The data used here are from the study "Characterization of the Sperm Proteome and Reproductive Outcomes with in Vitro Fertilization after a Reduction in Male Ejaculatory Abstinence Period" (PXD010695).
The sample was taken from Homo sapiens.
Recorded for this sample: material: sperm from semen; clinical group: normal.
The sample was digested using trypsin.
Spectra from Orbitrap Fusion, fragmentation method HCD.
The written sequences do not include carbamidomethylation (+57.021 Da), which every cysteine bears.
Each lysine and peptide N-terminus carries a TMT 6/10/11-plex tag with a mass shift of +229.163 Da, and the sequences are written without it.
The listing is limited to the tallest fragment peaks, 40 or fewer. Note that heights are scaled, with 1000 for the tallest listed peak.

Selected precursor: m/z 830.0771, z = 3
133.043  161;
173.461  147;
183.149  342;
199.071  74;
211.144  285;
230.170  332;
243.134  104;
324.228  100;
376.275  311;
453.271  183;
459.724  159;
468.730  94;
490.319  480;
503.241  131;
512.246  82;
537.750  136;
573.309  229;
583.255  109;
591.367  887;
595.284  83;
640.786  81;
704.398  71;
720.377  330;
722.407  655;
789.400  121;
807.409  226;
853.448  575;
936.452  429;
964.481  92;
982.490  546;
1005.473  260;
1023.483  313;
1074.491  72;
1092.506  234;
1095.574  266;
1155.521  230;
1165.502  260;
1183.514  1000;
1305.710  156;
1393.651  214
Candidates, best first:
  IDDFSESCPLLEMMTNK (99%)
Modified residues: only the fixed ones | Chemical formula: C101[13C]8H176N22[15N]2O35S3 | Calculated monoisotopic mass: 2487.2101 Da | Mass error: -0.3 ppm | Intensity explained: 87% | Cleavages seen: 13 of 16 | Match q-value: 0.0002 | From protein: Dynein axonemal heavy chain 8 (DNAH8, Q96JB1) | Protein positions: 1339-1355 | Residues whose order the peaks leave open: I1-D3, P9-L10
Peak assignments:
376.275	y1
490.319	y2
591.367	y3
722.407	y4
853.448	y5
982.490	y6
1095.574	y7
1305.710	y9
573.309	b3
720.377	b4
807.409	b5
936.452	b6
1023.483	b7
1183.514	b8
1393.651	b10
704.398	y4-H2O
964.481	y6-H2O
789.400	b5-H2O
1005.473	b7-H2O
1165.502	b8-H2O
1155.521	a8
183.149	int(PL-CO)
211.144	int(PL)
243.134	int(LE)
324.228	int(PLL)
453.271	int(PLLE)
133.043	imm(C(cam))
230.170	cleaved tag